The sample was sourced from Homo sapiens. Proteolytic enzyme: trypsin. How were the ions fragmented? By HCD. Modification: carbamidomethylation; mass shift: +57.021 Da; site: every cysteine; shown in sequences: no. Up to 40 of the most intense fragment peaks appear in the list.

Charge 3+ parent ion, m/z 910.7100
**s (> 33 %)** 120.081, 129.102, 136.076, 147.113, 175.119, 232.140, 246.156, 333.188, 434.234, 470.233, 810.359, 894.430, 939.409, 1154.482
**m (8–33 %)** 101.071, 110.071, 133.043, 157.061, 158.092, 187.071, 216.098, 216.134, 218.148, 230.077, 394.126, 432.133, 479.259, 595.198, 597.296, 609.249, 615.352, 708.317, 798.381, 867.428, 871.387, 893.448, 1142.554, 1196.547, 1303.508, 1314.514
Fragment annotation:
mz,ion
147.11,y1+ +K
218.15,y2+ +A
479.26,y4+ +NF
810.36,y7+ +SED
939.41,y8+ +E
1154.48,y10+ +SQ
1314.51,y11+ +C
216.13,b2+ +SK
609.25,b5+ +DYD
708.32,b6+ +V
871.39,b7+ +Y
129.10,y1-H2O+
432.13,internal SDND
101.07,immonium Q
120.08,immonium F
133.04,immonium C(cam)
136.08,immonium Y
Ranking: {"SKDYDVYSDNDICSQESEDNFAK as its M+1 isotope": "55%", "SKDYDVYSDN(deam)DICSQESEDNFAK": "30%"}
The 1 Da shift has two readings: isotope or deamidation.
Observed mass: 2729.108 Da (M+1 peak)